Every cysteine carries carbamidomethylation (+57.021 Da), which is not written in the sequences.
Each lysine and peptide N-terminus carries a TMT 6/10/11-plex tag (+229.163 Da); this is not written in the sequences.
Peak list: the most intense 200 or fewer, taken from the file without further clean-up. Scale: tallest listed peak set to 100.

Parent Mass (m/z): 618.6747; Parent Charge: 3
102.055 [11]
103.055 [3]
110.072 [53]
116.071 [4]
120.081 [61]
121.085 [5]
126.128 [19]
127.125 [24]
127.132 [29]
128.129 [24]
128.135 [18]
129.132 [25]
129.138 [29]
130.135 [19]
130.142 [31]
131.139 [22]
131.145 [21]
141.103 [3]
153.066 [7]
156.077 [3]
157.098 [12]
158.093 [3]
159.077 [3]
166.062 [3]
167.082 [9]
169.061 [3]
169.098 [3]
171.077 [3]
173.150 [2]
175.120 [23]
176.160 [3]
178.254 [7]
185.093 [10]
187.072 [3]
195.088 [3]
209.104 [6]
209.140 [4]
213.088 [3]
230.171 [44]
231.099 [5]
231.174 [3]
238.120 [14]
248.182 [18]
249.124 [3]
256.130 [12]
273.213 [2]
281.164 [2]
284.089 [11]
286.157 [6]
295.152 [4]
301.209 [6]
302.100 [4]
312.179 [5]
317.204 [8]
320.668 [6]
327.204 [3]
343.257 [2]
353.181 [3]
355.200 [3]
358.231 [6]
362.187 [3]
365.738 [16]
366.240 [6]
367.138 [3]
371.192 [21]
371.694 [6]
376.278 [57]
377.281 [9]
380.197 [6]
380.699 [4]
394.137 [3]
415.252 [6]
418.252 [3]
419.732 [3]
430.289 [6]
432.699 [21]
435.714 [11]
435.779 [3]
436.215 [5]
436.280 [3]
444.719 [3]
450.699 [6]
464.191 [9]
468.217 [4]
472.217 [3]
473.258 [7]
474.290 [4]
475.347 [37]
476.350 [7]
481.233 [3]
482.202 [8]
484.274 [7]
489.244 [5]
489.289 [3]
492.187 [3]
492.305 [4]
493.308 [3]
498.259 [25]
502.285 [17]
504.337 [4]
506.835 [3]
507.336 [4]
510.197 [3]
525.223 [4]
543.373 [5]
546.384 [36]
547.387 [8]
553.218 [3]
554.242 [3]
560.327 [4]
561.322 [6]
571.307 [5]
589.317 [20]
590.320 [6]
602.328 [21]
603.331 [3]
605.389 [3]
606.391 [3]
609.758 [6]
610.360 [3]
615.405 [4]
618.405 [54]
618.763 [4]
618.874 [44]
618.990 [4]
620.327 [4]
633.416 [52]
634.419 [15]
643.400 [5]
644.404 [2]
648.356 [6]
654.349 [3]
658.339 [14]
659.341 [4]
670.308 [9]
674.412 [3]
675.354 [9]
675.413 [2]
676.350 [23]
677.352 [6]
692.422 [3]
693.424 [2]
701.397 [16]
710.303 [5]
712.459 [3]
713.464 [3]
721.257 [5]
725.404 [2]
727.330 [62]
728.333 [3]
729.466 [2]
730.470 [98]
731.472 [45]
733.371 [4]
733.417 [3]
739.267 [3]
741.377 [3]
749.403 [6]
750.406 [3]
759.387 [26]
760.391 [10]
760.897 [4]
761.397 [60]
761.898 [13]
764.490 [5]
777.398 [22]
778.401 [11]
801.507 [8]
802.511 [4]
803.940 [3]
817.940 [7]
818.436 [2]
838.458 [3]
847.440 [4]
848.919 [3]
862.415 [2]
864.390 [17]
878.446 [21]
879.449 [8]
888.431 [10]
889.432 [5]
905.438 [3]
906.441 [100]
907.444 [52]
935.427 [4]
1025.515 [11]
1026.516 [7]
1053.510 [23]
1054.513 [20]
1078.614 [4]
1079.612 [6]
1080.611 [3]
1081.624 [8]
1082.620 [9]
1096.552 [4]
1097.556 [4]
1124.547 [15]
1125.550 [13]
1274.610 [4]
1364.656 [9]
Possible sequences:
- AGGSSSTEFAPSAVK	very strong
Theoretical neutral mass: 1852.9936 Da
Mass error: +4.7 ppm
Explained intensity: 61%
Bond coverage: 14 of 14
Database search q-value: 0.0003
From protein: Aspartate-semialdehyde dehydrogenase (asd, B8FQZ0)
Fragment annotation: y1 at 376.28; y2 at 475.35; y3 at 546.38; y4 at 633.42; y5 at 730.47; y5 2+ at 365.74; y6 at 801.51; b1 at 301.21; b2 at 358.23; b3 at 415.25; b4 at 502.29; b5 at 589.32; b6 at 676.35; b7 at 777.40; b8 at 906.44; b9 at 1053.51; b10 at 1124.55; y4-H2O at 615.41; y5-H2O at 712.46; b4-H2O at 484.27; b5-H2O at 571.31; b6-H2O at 658.34; b7-H2O at 759.39; b8-H2O at 888.43; a1 at 273.21; a4 at 474.29; a5 at 561.32; a6 at 648.36; a7 at 749.40; a8 at 878.45; a9 at 1025.52; a10 at 1096.55; AP-CO internal at 141.10; PS-CO internal at 157.10; SA internal at 159.08; PS-H2O internal at 167.08; AP internal at 169.10; PS internal at 185.09; TE-H2O internal at 213.09; TE internal at 231.10; APS-H2O internal at 238.12; APS internal at 256.13; PSAV internal at 355.20; imm(E) at 102.06; imm(F) at 120.08; whole tag at 230.17; reporter ion at 126.13; reporter ion at 127.13; reporter ion at 127.13; reporter ion at 128.13; reporter ion at 128.14; reporter ion at 129.13; reporter ion at 129.14; reporter ion at 130.14; reporter ion at 130.14; reporter ion at 131.14; reporter ion at 131.15; imm(F) isotope at 121.09; whole tag isotope at 231.17; y5 2+ isotope at 366.24; y1 isotope at 377.28; y2 isotope at 476.35; y3 isotope at 547.39; b5 isotope at 590.32; y4 isotope at 634.42; b6-H2O isotope at 659.34; b6 isotope at 677.35; y5-H2O isotope at 713.46; y5 isotope at 731.47; a7 isotope at 750.41; b7-H2O isotope at 760.39; b7 isotope at 778.40; y6 isotope at 802.51; a8 isotope at 879.45; b8-H2O isotope at 889.43; b8 isotope at 907.44; a9 isotope at 1026.52; b9 isotope at 1054.51; a10 isotope at 1097.56; b10 isotope at 1125.55

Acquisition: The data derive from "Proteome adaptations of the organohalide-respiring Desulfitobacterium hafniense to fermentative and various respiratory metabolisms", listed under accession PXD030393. Sample organism: Desulfitobacterium hafniense DCB-2. Sample details: strain: DCB-2; material: cells; extract: OFF-Gel peptide fraction; fraction: 05. The peptides come from proteins digested with trypsin. Spectra from Orbitrap Fusion Lumos, fragmentation method HCD.